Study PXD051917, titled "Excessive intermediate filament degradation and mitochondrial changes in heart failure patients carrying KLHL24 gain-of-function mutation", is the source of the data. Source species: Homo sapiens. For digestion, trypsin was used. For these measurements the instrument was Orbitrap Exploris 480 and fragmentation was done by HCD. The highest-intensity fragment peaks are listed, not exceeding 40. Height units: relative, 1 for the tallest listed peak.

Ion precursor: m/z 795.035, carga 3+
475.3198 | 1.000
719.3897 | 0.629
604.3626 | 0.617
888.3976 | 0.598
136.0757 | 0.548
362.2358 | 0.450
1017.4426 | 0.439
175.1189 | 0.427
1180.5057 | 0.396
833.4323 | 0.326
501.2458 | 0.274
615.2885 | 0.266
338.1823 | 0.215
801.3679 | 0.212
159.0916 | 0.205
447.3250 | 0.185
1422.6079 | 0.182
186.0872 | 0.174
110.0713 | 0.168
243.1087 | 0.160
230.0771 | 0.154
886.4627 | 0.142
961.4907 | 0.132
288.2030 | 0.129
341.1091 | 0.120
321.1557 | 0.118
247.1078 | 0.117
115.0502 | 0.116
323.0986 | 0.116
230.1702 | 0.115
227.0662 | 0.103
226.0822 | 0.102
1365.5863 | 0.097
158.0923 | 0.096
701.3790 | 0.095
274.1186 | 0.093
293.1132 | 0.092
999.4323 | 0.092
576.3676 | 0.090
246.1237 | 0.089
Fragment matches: 115.0502 GG internal, 136.0757 Imm-Y, 158.0923 y1-NH3, 159.0916 Imm-W, 175.1189 y1, 186.0872 QG internal, 230.0771 DN internal, 243.1087 NQ internal, 246.1237 SW-CO internal, 274.1186 SW internal, 293.1132 YE internal, 321.1557 y2-NH3, 338.1823 y2, 362.2358 b1, 447.3250 a2, 475.3198 b2, 501.2458 y3, 576.3676 a3, 604.3626 b3, 615.2885 y4, 701.3790 b4-H2O, 719.3897 b4, 801.3679 y5, 833.4323 b5, 888.3976 y6, 961.4907 b6, 999.4323 y7-H2O, 1017.4426 y7, 1180.5057 y8, 1365.5863 y10, 1422.6079 y11
Plausible peptides:
1. (+304.21)-GLEDNQGGQYESWNYYR (99%)
Mods: a TMTpro tag on the N-terminus; Chemical formula: C99[13C]7H148N26[15N]2O35; Cleavages seen: 15 of 16; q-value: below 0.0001; From protein: DnaJ homolog subfamily C member 10 (DNAJC10, Q8IXB1); Residues: 103-119; Taxon: Homo sapiens; Neutral mass: 2382.083 Da; Stretches of unproven order: G8-Q9